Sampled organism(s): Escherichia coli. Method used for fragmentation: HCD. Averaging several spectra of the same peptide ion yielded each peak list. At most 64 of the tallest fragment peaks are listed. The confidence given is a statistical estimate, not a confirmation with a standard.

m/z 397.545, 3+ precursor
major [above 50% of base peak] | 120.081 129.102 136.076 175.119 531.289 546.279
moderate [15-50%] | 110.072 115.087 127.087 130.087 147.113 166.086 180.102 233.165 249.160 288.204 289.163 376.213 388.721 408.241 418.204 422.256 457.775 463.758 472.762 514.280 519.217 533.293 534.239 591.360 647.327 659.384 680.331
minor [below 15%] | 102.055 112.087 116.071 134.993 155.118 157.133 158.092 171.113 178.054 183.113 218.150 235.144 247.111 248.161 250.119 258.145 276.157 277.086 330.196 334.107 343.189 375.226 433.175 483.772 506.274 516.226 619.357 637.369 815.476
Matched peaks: Imm-E 102.055; Imm-R-NH3 112.087; y(1)-NH3 158.092; y(1) 175.119; b(2)-CH4SO 183.113; b(2) 247.111; y(2) 289.163; y(5) 2+ 330.196; internal-M(+15.99)EG 334.107; precursor-CH4SO 3+ 376.213; y(7) 2+ 408.241; y(3) 418.204; b(4) 433.175; y(8)-H2O 2+ 463.758; y(8) 2+ 472.762; y(9)-CH4SO 2+ 514.280; y(4) 531.289; y(9) 2+ 546.279; y(5) 659.384; y(7) 815.476
Match: VM(+15.99)EGVKLENR
Certainty: confident
Modifications: oxidation on M2 | Molecular formula: C49H87N15O17S | Calculated monoisotopic mass: 1189.6125 Da | Bond coverage: 9 of 9 | Organism: Escherichia coli